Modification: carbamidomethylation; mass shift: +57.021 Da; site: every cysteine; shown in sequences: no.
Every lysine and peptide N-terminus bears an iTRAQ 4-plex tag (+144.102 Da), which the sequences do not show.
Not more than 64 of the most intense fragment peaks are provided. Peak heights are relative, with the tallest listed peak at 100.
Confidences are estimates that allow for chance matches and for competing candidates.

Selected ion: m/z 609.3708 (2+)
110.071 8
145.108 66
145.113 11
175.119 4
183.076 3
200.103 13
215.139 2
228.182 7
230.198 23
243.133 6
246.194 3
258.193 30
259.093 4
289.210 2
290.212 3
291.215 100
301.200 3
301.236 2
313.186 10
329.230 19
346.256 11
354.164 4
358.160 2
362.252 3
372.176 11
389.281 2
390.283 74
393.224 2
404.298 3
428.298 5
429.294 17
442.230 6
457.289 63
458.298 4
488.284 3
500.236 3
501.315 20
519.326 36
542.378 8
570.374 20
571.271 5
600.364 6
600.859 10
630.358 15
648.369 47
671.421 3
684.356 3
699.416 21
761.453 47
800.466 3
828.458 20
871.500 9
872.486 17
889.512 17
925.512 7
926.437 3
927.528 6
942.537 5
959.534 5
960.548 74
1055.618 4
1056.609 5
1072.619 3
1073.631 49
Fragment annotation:
291.215 y1 +K
390.283 y2 +V
519.326 y3 +E
648.369 y4 +E
761.453 y5 +L
889.512 y6 +Q
960.548 y7 +A
258.193 b1 +I
329.230 b2 +A
457.289 b3 +Q
570.374 b4 +L
699.416 b5 +E
828.458 b6 +E
927.528 b7 +V
501.315 y3-H2O
630.358 y4-H2O
871.500 y6-H2O
872.486 y6-NH3
942.537 y7-H2O
230.198 a1
301.236 a2
429.294 a3
542.378 a4
671.421 a5
800.466 a6
600.364 precursor-H2O++
600.859 precursor-NH3++
200.103 int(AQ)
215.139 int(LE-CO)
243.133 int(LE)
259.093 int(EE)
313.186 int(AQL)
354.164 int(LEE-H2O)
358.160 int(EEV)
372.176 int(LEE)
442.230 int(AQLE)
500.236 int(QLEE)
145.108 cleaved tag
Top candidate: IAQLEEVK
Conf.: high, 99%
Precursor mass error: -0.0 ppm; Bond coverage: 7 of 7; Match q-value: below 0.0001; Precursor neutral mass: 1216.727 Da; Order taken from the database: none

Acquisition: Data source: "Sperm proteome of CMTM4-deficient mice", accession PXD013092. The sample comes from Mus musculus. The protease used was trypsin. MS instrument: Q Exactive.